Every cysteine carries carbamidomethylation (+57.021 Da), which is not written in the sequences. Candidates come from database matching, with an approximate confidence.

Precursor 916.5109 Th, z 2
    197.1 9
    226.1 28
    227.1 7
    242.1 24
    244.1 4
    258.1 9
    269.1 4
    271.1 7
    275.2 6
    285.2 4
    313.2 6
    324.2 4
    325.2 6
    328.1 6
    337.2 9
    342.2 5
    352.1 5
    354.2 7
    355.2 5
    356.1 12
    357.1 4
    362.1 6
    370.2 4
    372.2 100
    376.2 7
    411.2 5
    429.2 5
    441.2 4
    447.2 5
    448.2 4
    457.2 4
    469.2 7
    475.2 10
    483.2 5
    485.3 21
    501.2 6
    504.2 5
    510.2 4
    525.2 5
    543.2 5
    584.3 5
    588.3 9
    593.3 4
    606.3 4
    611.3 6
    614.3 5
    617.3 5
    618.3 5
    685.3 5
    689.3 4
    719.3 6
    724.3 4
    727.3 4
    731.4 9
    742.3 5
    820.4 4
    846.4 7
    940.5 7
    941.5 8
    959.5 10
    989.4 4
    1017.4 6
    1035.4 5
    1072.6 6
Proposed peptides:
1) AAVAGGTTMILDFVIPQK (secure)
Matched intensity: 48% | Cleavages seen: 11 of 17 | Species: Sparus aurata
Explained peaks:
b3: 242.1
y2-NH3: 258.1
y2: 275.2
a4: 285.2
b4: 313.2
a5: 342.2
b5-H2O: 352.1
y3-H2O: 354.2
b5: 370.2
y3: 372.2
y4: 485.3
b7-H2O: 510.2
y5: 584.3
b8-H2O: 611.3
y6: 731.4
b9-H2O: 742.3
y7: 846.4
y8-H2O: 941.5
y8: 959.5
y9: 1072.6

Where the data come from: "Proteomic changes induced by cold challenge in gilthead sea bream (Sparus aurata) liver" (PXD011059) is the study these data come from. The sample under study is from Sparus aurata. The enzyme used for digestion was trypsin. The instrument in this experiment was Q-Tof Ultima. MS2 resolution: low (0.5 m/z tolerance).